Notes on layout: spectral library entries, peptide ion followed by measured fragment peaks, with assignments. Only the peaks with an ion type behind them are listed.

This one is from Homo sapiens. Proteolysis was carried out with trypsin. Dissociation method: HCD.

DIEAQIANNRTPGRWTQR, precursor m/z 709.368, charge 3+
175.119 219 y1
201.123 999 a2
229.118 300 b2
358.161 261 b3
429.197 133 b4
450.746 63 y7(2+)
501.273 41 y8(2+)
557.258 88 b5
590.313 349 y4
633.328 107 y16(3+)
633.665 166 y16(3+)+i
671.026 616 y17(3+)
684.847 63 y11-NH3(2+)
703.369 86 precursor-H2O(3+)
703.695 426 precursor-NH3(3+)
720.367 279 y12-NH3(2+)
728.878 96 y12(2+)
760.380 47 b14-NH3(2+)
768.896 58 b14(2+)
776.909 249 y13-NH3(2+)
785.422 113 y13(2+)
840.939 273 y14-NH3(2+)
849.448 112 y14(2+)
876.458 302 y15-NH3(2+)
883.451 64 y7-NH3
884.973 115 y15(2+)
885.468 152 y15(2+)+i
940.476 50 y16-H2O(2+)
940.979 331 y16-NH3(2+)
949.496 142 y16(2+)
976.489 126 b17(2+)
984.497 28 y8-NH3
How sure: confident

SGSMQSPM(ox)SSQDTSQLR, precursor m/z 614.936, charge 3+
101.072 388 immonium Q
104.053 185 immonium M
112.088 102 immonium R-NH3
145.061 198 b2
175.119 664 y1
214.082 212 b3-H2O
232.094 664 b3
288.204 409 y2
345.123 127 b4-H2O
503.294 185 y4
578.224 133 b6
604.342 619 y5
633.294 385 y11(2+)
719.371 999 y6
829.418 111 y7-H2O
847.426 568 y7
1003.474 125 y9-H2O
1021.491 749 y9
How sure: confident

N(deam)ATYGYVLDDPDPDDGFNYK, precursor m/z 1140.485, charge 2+
187.071 55 b2
221.092 62 YG internal
237.123 42 TY-CO internal
265.119 23 TY internal
270.109 145 b3-H2O
288.119 123 b3
310.176 65 y2
320.160 78 GYV internal
322.139 47 TYG internal
384.157 83 YGY internal
424.220 113 y3
433.171 70 b4-H2O
483.225 24 YGYV internal
490.193 119 b5-H2O
508.204 117 b5
571.290 39 y4
628.310 324 y5
643.271 54 a6
653.256 191 b6-H2O
671.266 137 b6
742.344 24 a7
743.337 171 y6
752.326 109 b7-H2O
770.337 105 b7
937.414 63 y8-H2O
938.386 106 y8-NH3
955.416 999 y8
1070.441 41 y9
1149.494 55 y10-H2O
1150.498 59 y10-H2O+i
1167.498 835 y10
1282.526 206 y11
1397.550 260 y12
1510.639 363 y13
1609.712 197 y14
1829.799 95 y16
How sure: confident